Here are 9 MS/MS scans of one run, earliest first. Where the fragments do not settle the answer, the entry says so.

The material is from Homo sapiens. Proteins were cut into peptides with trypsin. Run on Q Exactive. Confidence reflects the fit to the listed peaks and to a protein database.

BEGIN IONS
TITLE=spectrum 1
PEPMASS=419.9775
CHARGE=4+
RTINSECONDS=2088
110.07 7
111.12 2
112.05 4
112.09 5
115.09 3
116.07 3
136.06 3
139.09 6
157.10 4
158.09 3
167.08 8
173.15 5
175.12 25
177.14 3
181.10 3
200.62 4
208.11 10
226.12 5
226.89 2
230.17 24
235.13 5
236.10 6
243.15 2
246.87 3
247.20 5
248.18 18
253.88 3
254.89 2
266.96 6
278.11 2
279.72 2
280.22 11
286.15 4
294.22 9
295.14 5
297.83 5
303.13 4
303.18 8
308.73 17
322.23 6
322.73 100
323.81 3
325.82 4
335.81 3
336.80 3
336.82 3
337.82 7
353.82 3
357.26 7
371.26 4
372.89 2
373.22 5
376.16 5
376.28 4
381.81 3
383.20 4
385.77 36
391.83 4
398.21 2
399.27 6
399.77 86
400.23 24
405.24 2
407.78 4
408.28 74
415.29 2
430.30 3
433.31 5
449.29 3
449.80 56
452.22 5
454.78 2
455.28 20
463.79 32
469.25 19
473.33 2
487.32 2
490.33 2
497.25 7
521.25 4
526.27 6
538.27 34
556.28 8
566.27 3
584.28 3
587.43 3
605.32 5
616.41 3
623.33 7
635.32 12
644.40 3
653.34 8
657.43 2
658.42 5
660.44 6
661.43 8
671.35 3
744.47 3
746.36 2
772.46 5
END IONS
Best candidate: [TMT6plex]-K[TMT6plex]GPGQPSS[Phospho]PQR [very strong]
Monoisotopic mass: 1675.8813 Da
Precursor error: -0.2 ppm
Intensity explained: 42%
Taxon: Homo sapiens
Order taken from the database: P6-S8
Annotation: y1 = 175.12 | y2 = 303.18 | y3 = 400.23 | y3++ = 200.62 | y6++ = 376.16 | b1 = 587.43 | b1++ = 294.22 | b2++ = 322.73 | b3++ = 371.26 | b4++ = 399.77 | b5++ = 463.79 | y1-NH3 = 158.09 | y2-NH3 = 286.15 | y3-NH3 = 383.20 | y4-H3PO4 = 469.25 | y4-H3PO4++ = 235.13 | y5-H3PO4 = 556.28 | y6-H3PO4 = 653.34 | b5-NH3++ = 455.28 | imm. R-NH3 = 112.09 | intact tag = 230.17

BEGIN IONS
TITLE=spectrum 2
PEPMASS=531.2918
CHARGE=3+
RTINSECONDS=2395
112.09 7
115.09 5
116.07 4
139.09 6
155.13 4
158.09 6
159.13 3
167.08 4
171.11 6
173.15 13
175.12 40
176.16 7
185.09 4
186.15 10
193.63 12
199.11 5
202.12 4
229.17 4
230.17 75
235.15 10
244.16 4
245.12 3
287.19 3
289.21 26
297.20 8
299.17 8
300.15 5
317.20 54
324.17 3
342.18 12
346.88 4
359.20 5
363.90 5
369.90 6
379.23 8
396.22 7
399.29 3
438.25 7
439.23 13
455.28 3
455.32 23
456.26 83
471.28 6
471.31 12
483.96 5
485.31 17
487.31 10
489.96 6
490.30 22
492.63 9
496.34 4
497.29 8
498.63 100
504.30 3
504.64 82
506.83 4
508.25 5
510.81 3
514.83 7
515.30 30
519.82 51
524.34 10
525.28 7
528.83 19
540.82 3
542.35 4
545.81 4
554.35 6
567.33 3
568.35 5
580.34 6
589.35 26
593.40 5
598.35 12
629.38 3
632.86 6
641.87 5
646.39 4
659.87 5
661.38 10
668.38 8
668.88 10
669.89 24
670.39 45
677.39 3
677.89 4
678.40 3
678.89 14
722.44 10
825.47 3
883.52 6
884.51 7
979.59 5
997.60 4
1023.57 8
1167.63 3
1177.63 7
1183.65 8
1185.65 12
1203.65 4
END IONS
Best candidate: [TMT6plex]-SPTPK[TMT6plex]S[Phospho]PPSR [very strong]
Monoisotopic mass: 1590.8537 Da
Precursor error: -0.1 ppm
Intensity explained: 53%
Taxon: Homo sapiens
Order taken from the database: P2-T3, P4-K5, P8-S9
Annotation: y1 = 175.12 | y3 = 359.20 | y4 = 456.26 | b1 = 317.20 | b3 = 515.30 | b5++ = 485.31 | y1-NH3 = 158.09 | y2-NH3 = 245.12 | y3-NH3 = 342.18 | y4-H2O = 438.25 | y4-NH3 = 439.23 | y5-H3PO4 = 525.28 | y7-H3PO4 = 979.59 | y7-H3PO4++ = 490.30 | y8-H3PO4++ = 540.82 | y9-H3PO4++ = 589.35 | b3-H2O = 497.29 | b6-H3PO4++ = 519.82 | b7-H3PO4++ = 568.35 | a1 = 289.21 | a3 = 487.31 | parent-H3PO4+++ = 498.63 | PS-H2O internal = 167.08 | PT-CO internal = 171.11 | PS internal = 185.09 | PT internal = 199.11 | PK[TMT6plex] internal = 455.32 | imm. R-NH3 = 112.09 | intact tag = 230.17

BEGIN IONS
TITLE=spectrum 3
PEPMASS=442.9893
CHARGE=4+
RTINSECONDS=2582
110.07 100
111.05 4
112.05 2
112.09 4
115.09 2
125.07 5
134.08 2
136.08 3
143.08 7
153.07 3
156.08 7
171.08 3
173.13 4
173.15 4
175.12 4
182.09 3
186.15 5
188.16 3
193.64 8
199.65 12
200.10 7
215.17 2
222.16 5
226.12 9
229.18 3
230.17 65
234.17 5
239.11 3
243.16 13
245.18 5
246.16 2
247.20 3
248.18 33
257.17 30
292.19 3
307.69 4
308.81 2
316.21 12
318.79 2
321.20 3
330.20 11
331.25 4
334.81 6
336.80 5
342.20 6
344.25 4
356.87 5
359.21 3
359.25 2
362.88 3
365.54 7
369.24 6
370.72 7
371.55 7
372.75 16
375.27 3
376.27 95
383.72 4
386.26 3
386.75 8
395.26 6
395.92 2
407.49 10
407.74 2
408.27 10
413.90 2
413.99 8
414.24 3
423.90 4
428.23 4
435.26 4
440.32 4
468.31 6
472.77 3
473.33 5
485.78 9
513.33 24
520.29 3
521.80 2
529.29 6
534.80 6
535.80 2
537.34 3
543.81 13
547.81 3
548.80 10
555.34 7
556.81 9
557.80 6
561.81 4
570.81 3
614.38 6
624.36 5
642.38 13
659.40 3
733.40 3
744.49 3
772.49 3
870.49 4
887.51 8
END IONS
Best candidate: [TMT6plex]-RVSSLDTS[Phospho]THK[TMT6plex] [weak] / [TMT6plex]-RVSSLDT[Phospho]STHK[TMT6plex] [weak]
The site of the modification is ambiguous.
Taxon: Homo sapiens
Annotation (best match): y1 = 376.27 | y2 = 513.33 | y2++ = 257.17 | y3 = 614.38 | y3++ = 307.69 | b1++ = 193.64 | b4 = 659.40 | b4++ = 330.20 | b5 = 772.49 | b5++ = 386.75 | b6 = 887.51 | y1-NH3 = 359.25 | y4-H3PO4++ = 342.20 | b2-NH3 = 468.31 | b2-H2O++ = 234.17 | b3-NH3 = 555.34 | b4-NH3 = 642.38 | b4-H2O++ = 321.20 | b6-NH3 = 870.49 | b6-H2O++ = 435.26 | b7-H2O++ = 485.78 | b8-H3PO4++ = 529.29 | a5 = 744.49 | TH internal = 239.11 | imm. H = 110.07 | imm. R-NH3 = 112.09 | intact tag = 230.17

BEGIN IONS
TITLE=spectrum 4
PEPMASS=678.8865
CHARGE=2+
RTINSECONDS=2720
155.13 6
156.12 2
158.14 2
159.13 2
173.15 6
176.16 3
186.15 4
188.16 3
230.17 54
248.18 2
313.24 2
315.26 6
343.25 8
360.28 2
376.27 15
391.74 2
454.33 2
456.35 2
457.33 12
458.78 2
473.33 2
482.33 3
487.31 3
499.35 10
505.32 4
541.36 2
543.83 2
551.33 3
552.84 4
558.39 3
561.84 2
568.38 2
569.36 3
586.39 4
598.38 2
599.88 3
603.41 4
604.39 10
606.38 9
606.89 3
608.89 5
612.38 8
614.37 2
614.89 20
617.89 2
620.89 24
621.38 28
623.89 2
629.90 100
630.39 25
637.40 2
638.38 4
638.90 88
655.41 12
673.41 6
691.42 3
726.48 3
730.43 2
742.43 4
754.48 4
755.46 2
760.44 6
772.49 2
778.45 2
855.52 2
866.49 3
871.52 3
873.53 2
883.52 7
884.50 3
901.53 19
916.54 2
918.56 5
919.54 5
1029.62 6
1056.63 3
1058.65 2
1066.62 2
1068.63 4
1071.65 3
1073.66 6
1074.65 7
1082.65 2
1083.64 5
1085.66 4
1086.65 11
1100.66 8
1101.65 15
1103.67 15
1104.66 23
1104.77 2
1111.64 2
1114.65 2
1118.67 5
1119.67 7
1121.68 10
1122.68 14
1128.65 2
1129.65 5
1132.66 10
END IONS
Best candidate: [TMT6plex]-IRSS[Phospho]VEK[TMT6plex] [strong]
Monoisotopic mass: 1355.7580 Da
Precursor error: +0.4 ppm
Intensity explained: 33%
Taxon: Homo sapiens
Order taken from the database: none
Annotation: y1 = 376.27 | y2 = 505.32 | y3 = 604.39 | b1 = 343.25 | b2 = 499.35 | b3 = 586.39 | y2-H2O = 487.31 | y4-H3PO4 = 673.41 | y5-H3PO4 = 760.44 | y6-H3PO4 = 916.54 | y6-H3PO4++ = 458.78 | b2-NH3 = 482.33 | b3-H2O = 568.38 | b3-NH3 = 569.36 | b4-H3PO4 = 655.41 | b5-H3PO4 = 754.48 | b6-H3PO4 = 883.52 | a1 = 315.26 | a3 = 558.39 | parent-H3PO4++ = 629.90 | intact tag = 230.17

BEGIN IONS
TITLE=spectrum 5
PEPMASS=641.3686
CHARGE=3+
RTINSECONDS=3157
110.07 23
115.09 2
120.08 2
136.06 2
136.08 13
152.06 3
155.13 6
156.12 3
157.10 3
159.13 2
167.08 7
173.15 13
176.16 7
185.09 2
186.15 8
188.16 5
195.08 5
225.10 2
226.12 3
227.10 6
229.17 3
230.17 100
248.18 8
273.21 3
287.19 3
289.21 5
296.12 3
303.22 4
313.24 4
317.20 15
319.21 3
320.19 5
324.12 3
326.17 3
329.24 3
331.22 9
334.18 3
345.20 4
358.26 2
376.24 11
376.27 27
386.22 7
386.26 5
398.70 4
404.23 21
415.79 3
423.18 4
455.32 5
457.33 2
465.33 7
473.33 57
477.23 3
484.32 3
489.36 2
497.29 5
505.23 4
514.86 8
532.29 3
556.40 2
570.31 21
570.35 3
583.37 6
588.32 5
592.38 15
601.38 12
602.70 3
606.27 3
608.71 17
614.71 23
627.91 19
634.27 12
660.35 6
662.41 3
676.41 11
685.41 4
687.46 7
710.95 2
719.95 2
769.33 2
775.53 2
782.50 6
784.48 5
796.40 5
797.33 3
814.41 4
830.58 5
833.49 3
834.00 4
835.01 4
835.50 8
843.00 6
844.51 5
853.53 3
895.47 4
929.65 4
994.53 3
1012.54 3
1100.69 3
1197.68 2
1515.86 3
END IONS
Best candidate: [TMT6plex]-SSPS[Phospho]PEVVK[TMT6plex]PK[TMT6plex] [very strong]
Monoisotopic mass: 1921.0894 Da
Precursor error: -2.8 ppm
Intensity explained: 48%
Taxon: Homo sapiens
Order taken from the database: P3-S4, P5-E6
Annotation: y1 = 376.27 | y2 = 473.33 | y3 = 830.58 | y3++ = 415.79 | y4 = 929.65 | y4++ = 465.33 | y5++ = 514.86 | y7++ = 627.91 | b1 = 317.20 | b2 = 404.23 | y1-H2O = 358.26 | y2-H2O = 455.32 | y9-H3PO4++ = 710.95 | b2-H2O = 386.22 | b4-H3PO4 = 570.31 | b6-H3PO4 = 796.40 | b7-H3PO4 = 895.47 | b8-H3PO4 = 994.53 | a1 = 289.21 | a2 = 376.24 | parent-H3PO4+++ = 608.71 | PEV internal = 326.17 | VVK[TMT6plex] internal = 556.40 | PEVVK[TMT6plex] internal = 782.50 | intact tag = 230.17

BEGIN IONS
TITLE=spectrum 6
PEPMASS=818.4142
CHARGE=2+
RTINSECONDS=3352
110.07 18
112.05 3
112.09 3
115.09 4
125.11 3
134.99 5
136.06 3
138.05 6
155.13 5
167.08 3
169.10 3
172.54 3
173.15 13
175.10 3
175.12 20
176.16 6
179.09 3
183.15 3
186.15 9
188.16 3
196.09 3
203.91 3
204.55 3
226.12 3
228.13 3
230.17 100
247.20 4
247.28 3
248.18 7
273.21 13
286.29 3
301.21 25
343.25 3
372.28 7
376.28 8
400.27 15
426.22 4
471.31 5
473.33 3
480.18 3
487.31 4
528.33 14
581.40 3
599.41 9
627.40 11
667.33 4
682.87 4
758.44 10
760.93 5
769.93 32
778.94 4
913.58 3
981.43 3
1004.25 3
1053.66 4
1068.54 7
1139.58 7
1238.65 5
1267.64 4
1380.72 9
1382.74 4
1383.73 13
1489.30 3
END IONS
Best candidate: [TMT6plex]-AVAGVMIT[Phospho]ASHNR [weak] / [TMT6plex]-AVAGVMITAS[Phospho]HNR [weak]
The site of the modification is ambiguous.
Taxon: Homo sapiens
Annotation (best match): y1 = 175.12 | y3 = 426.22 | b1 = 301.21 | b2 = 400.27 | b3 = 471.31 | b4 = 528.33 | b5 = 627.40 | b6 = 758.44 | y6-H3PO4 = 667.33 | a1 = 273.21 | a2 = 372.28 | a5 = 599.41 | VAG internal = 228.13 | imm. H = 110.07 | imm. R-NH3 = 112.09 | intact tag = 230.17

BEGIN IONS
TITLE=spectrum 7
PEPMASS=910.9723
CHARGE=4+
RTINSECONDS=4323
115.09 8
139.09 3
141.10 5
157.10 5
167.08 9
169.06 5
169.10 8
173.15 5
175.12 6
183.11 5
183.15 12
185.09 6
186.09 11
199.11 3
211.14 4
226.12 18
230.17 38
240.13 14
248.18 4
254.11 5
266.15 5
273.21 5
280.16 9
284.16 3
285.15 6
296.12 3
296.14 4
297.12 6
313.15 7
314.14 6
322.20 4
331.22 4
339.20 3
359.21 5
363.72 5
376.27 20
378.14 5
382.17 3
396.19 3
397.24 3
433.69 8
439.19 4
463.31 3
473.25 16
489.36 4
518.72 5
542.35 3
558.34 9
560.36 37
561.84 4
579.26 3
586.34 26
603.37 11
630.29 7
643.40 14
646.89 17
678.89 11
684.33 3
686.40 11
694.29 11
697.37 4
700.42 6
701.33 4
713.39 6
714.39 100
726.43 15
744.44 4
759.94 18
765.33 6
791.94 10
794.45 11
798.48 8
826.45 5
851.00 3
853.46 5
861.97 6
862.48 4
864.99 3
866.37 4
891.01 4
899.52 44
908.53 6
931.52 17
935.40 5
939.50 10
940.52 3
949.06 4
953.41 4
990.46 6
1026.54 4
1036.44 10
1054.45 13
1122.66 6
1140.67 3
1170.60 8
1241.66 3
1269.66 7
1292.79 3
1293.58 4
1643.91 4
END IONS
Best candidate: [TMT6plex]-ENLQPQSSGVQGQVPIS[Phospho]PEPLQRPEM[Oxidation]LK[TMT6plex] [very strong]
Monoisotopic mass: 3639.8737 Da
Precursor error: -3.7 ppm
Intensity explained: 44%
Taxon: Homo sapiens
Order taken from the database: P5-Q6, S8-G9, Q11-S17, P18-E19, P20-R23, P24-M26
Annotation: y1 = 376.27 | y2 = 489.36 | y5 = 862.48 | y9++ = 678.89 | y11++ = 791.94 | b1 = 359.21 | b2 = 473.25 | b3 = 586.34 | b4 = 714.39 | b6 = 939.50 | b7 = 1026.54 | b9 = 1170.60 | b10 = 1269.66 | y5-CH4SO = 798.48 | y9-CH4SO = 1292.79 | y9-CH4SO++ = 646.89 | y11-CH4SO++ = 759.94 | y12-H3PO4++ = 826.45 | y14-H3PO4++ = 931.52 | b4-NH3 = 697.37 | a1 = 331.22 | a3 = 558.34 | a4 = 686.40 | a10 = 1241.66 | GVQ internal = 285.15 | PQS internal = 313.15 | QGQ internal = 314.14 | LQP internal = 339.20 | PIS[Phospho] internal = 378.14 | intact tag = 230.17

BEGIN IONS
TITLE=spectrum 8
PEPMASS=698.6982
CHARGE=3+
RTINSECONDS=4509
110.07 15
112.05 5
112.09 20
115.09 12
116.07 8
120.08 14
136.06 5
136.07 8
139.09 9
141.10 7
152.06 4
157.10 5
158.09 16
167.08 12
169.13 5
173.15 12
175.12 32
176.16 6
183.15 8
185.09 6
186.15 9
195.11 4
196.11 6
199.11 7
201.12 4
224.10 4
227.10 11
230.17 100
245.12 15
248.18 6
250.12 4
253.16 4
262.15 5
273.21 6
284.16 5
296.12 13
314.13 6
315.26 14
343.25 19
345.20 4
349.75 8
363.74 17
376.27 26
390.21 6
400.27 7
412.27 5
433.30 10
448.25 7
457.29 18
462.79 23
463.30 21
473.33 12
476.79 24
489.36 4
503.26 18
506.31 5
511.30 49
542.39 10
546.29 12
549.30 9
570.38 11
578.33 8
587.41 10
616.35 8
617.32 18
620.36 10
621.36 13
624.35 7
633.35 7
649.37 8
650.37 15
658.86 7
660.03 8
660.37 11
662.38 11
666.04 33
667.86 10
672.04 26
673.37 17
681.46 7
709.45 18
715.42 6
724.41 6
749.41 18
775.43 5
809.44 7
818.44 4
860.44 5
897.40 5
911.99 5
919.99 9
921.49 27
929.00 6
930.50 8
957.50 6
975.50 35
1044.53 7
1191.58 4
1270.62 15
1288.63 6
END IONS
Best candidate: [TMT6plex]-LGGLRPES[Phospho]PESLTSVSR [very strong]
Monoisotopic mass: 2093.0721 Da
Precursor error: +0.3 ppm
Intensity explained: 48%
Taxon: Homo sapiens
Order taken from the database: P9-E10, S14-V15
Annotation: y1 = 175.12 | y2 = 262.15 | y4 = 448.25 | y5 = 549.30 | y6 = 662.38 | y7 = 749.41 | y9 = 975.50 | b1 = 343.25 | b2 = 400.27 | b3 = 457.29 | b4 = 570.38 | b5++ = 363.74 | b6++ = 412.27 | b7++ = 476.79 | y1-NH3 = 158.09 | y2-NH3 = 245.12 | y8-H2O = 860.44 | y9-H2O = 957.50 | y10-H3PO4 = 1044.53 | y12-H3PO4 = 1270.62 | b5-NH3 = 709.45 | b8-H3PO4++ = 511.30 | b10-H3PO4++ = 624.35 | b11-H3PO4++ = 667.86 | b12-H3PO4++ = 724.41 | b14-H3PO4++ = 818.44 | a1 = 315.26 | a4 = 542.39 | parent-H3PO4+++ = 666.04 | PES-H2O internal = 296.12 | PES internal = 314.13 | imm. R-NH3 = 112.09 | intact tag = 230.17

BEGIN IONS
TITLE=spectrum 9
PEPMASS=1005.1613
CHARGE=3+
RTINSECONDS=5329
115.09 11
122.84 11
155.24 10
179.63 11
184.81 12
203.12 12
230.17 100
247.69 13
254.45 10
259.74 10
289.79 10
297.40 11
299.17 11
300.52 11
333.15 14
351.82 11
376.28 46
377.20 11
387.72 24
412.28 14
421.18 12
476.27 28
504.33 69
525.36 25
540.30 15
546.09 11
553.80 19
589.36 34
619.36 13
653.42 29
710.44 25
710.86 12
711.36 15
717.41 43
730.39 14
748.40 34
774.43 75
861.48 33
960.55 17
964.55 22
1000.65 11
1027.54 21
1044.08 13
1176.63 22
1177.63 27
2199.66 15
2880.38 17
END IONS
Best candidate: [TMT6plex]-M[Oxidation]VIQGPSS[Phospho]PQGEAMVTDVLEDQK[TMT6plex] [moderate] / [TMT6plex]-M[Oxidation]VIQGPS[Phospho]SPQGEAMVTDVLEDQK[TMT6plex] [very weak]
The site of the modification is ambiguous.
Taxon: Homo sapiens
Annotation (best match): y1 = 376.28 | y2 = 504.33 | y3 = 619.36 | y4 = 748.40 | y5 = 861.48 | y6 = 960.55 | y8 = 1176.63 | b1 = 377.20 | b2 = 476.27 | b3 = 589.36 | b4 = 717.41 | b5 = 774.43 | y4-H2O = 730.39 | b2-CH4SO = 412.28 | b3-CH4SO = 525.36 | b4-CH4SO = 653.42 | b5-CH4SO = 710.44 | b8-H3PO4 = 1027.54 | IQG internal = 299.17 | intact tag = 230.17 | y8 M+1 = 1177.63